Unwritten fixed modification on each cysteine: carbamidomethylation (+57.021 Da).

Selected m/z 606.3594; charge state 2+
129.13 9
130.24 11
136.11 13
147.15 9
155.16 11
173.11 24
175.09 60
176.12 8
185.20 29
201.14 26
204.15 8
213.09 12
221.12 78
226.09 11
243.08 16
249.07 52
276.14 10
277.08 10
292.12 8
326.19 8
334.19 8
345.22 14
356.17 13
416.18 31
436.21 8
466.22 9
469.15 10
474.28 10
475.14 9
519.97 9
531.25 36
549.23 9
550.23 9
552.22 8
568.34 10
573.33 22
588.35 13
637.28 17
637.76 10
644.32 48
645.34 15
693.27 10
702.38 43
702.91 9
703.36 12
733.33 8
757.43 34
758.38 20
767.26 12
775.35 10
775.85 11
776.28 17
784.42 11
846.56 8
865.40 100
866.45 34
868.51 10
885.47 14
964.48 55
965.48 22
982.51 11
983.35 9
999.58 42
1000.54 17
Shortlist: {"LVNQLLDLQR": "almost certain, 99%"}
Modified residues: none
Elemental formula: C53H94N16O16
Bond coverage: 7 of 9
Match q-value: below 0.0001
From protein: histidine kinase (Tery_3155, Q10ZP1)
Protein's organism: Trichodesmium erythraeum
Precursor neutral mass: 1210.704 Da
Matched peaks:
y1+	175.09
y3+	416.18
y4+	531.25
y5+	644.32
y6+	757.43
y7+	885.47
y8+	999.58
b2+	213.09
b5+	568.34
y8-NH3+	982.51
a2+	185.20
y5+ isotope	645.34
y6+ isotope	758.38
y8-NH3+ isotope	983.35
y8+ isotope	1000.54

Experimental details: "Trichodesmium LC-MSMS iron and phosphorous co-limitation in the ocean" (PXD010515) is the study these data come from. The sample material stems from Trichodesmium erythraeum IMS101. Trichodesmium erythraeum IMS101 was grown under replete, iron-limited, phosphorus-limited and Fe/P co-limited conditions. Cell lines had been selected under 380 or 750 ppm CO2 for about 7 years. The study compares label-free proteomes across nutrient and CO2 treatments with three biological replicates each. Experimental condition: strain: IMS101. The proteins were cleaved with trypsin. Spectrometer: Orbitrap Fusion. Fragment tolerance: 0.5 m/z.